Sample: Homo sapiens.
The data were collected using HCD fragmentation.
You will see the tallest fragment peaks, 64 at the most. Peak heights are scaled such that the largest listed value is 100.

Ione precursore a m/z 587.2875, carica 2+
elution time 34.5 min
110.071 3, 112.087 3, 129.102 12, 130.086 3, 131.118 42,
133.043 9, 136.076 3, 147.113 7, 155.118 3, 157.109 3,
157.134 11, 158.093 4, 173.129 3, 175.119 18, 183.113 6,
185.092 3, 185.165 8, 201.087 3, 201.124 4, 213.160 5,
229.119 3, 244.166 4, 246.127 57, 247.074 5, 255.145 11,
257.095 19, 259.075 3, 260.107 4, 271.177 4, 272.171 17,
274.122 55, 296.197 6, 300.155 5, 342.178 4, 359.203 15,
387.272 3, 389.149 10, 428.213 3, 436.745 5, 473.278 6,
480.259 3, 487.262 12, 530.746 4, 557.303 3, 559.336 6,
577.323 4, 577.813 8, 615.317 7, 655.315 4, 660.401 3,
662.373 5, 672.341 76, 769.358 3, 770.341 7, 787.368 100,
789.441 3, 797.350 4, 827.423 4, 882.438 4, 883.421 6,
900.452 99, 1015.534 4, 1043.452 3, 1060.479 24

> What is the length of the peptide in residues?
10 residues in total.

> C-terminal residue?
R, that is, arginine.

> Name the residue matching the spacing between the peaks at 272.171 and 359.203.
Gap of 87.032 observed, consistent with residue mass 87.032 for serine (S).

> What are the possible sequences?
LC(cam)LDGQQSPR [0.99]

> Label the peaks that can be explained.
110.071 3 unassigned, 112.087 3 imm R-NH3, 129.102 12 unassigned, 130.086 3 unassigned, 131.118 42 unassigned,
133.043 9 imm C(cam), 136.076 3 unassigned, 147.113 7 unassigned, 155.118 3 unassigned, 157.109 3 y1-H2O,
157.134 11 unassigned, 158.093 4 y1-NH3, 173.129 3 unassigned, 175.119 18 y1, 183.113 6 unassigned,
185.092 3 SP internal, 185.165 8 unassigned, 201.087 3 unassigned, 201.124 4 LD-CO internal, 213.160 5 unassigned,
229.119 3 LD internal, 244.166 4 unassigned, 246.127 57 a2, 247.074 5 unassigned, 255.145 11 y2-NH3,
257.095 19 unassigned, 259.075 3 unassigned, 260.107 4 unassigned, 271.177 4 unassigned, 272.171 17 y2,
274.122 55 b2, 296.197 6 unassigned, 300.155 5 unassigned, 342.178 4 y3-NH3, 359.203 15 y3,
387.272 3 unassigned, 389.149 10 C(cam)LD internal, 428.213 3 unassigned, 436.745 5 unassigned, 473.278 6 unassigned,
480.259 3 unassigned, 487.262 12 y4, 530.746 4 y9^2, 557.303 3 unassigned, 559.336 6 unassigned,
577.323 4 unassigned, 577.813 8 unassigned, 615.317 7 y5, 655.315 4 y6-NH3, 660.401 3 unassigned,
662.373 5 unassigned, 672.341 76 y6, 769.358 3 y7-H2O, 770.341 7 y7-NH3, 787.368 100 y7,
789.441 3 unassigned, 797.350 4 unassigned, 827.423 4 unassigned, 882.438 4 y8-H2O, 883.421 6 y8-NH3,
900.452 99 y8, 1015.534 4 unassigned, 1043.452 3 y9-NH3, 1060.479 24 y9